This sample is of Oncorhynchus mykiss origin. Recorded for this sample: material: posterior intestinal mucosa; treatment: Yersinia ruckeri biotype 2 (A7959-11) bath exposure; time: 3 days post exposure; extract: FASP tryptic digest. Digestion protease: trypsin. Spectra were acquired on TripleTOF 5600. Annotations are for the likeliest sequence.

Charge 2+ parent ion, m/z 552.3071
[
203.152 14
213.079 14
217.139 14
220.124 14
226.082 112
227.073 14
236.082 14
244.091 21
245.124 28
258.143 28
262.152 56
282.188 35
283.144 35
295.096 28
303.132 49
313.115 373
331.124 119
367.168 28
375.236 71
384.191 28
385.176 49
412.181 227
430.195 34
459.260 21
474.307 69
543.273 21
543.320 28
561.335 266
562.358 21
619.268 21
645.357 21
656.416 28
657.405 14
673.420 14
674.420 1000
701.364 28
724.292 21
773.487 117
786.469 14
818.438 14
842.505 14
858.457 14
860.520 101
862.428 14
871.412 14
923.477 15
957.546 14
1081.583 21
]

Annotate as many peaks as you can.
262.15 [y2+] | 375.24 [y3+] | 474.31 [y4+] | 561.34 [y5+] | 674.42 [y6+] | 773.49 [y7+] | 860.52 [y8+] | 244.09 [b2+] | 331.12 [b3+] | 430.20 [b4+] | 543.27 [b5+] | 245.12 [y2-NH3+] | 543.32 [y5-H2O+] | 656.42 [y6-H2O+] | 657.41 [y6-NH3+] | 842.51 [y8-H2O+] | 957.55 [y9-NH3+] | 226.08 [b2-H2O+] | 313.12 [b3-H2O+] | 412.18 [b4-H2O+] | 303.13 [a3+]

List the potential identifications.
[Acetyl]-SNSVISVISR - near certain, 99%

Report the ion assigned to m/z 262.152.
What appears at m/z 262.152 is y2+, namely the last 2 residues (SR), charge 1+.